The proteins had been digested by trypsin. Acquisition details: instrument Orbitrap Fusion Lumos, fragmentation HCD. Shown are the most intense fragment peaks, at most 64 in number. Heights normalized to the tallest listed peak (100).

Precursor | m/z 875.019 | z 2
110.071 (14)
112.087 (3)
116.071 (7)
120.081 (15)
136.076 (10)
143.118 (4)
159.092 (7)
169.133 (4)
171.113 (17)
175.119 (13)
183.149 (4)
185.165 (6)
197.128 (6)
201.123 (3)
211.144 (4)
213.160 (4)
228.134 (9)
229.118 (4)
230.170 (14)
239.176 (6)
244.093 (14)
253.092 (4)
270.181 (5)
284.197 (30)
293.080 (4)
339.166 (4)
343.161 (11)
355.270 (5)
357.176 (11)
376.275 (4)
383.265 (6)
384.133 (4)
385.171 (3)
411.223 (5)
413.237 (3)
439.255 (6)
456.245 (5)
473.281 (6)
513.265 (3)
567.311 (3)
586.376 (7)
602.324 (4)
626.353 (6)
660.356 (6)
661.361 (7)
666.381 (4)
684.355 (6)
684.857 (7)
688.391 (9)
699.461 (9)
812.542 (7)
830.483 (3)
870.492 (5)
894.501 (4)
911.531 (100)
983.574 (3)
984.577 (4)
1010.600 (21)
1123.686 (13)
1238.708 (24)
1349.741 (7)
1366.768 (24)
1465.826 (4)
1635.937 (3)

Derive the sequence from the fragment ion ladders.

The uncharged mass of the precursor at m/z 875.019 (2+) is 1748.023 Da.

y series, reading in from the C-terminus, initial value water plus a proton (19.018):
y1 175.119: +156.101 = R
y ion 473.281: +298.162 = a gap that this step does not resolve
y ion 602.324: +129.043 = E
y ion 911.531: +309.207 = a gap that this step does not resolve
y ion 1010.600: +99.069 = V
y ion 1123.686: +113.086 = L/I
y ion 1238.708: +115.022 = D
y ion 1366.768: +128.060 = Q
y ion 1465.826: +99.058 = V
y ion 1635.937: +170.111 = perhaps A + V, or G + L/I (order unknown)
From the last y ion up to MH+: 113.09 = L/I

b series, reading in from the N-terminus, initial value a proton (1.007):
b2 171.113: +170.106 = perhaps A + V, or G + L/I (order unknown)
b3 284.197: +113.084 = L/I
b4 383.265: +99.068 = V
b6 626.353: +243.088 = perhaps D + Q, or E + N, or G + W (order unknown)

Joining the ladders at b 171.113 and y 1635.937: 57.01 = G

Together the steps give LGLVQDLV[309.207]E[298.162]R, with each open stretch written as its mass. Each L may be isoleucine.

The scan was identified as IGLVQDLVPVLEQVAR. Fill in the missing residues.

- PVL: calculated 309.205, observed 309.207
- QVA: calculated 298.164, observed 298.162
Peptide mass: 1748.020 Da (calculated).

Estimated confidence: 99%
Peak identities: 112.087 R-NH3 immonium | 143.118 a(2)+ | 169.133 int VP-CO | 171.113 b(2)+ | 175.119 y(1)+ | 185.165 int LV-CO | 197.128 int VP | 201.123 int DL-CO | 213.160 int LV | 228.134 int VQ | 229.118 int DL | 244.093 int QD | 270.181 int GLV | 284.197 b(3)+ | 343.161 int VQD | 355.270 a(4)+ | 357.176 int QDL | 383.265 b(4)+ | 439.255 int PVLE | 456.245 int LVQD | 473.281 y(4)+ | 567.311 int PVLEQ | 602.324 y(5)+ | 626.353 b(6)+ | 666.381 int PVLEQV | 894.501 y(8)-NH3+ | 911.531 y(8)+ | 1010.600 y(9)+ | 1123.686 y(10)+ | 1238.708 y(11)+ | 1349.741 y(12)-NH3+ | 1366.768 y(12)+ | 1465.826 y(13)+ | 1635.937 y(15)+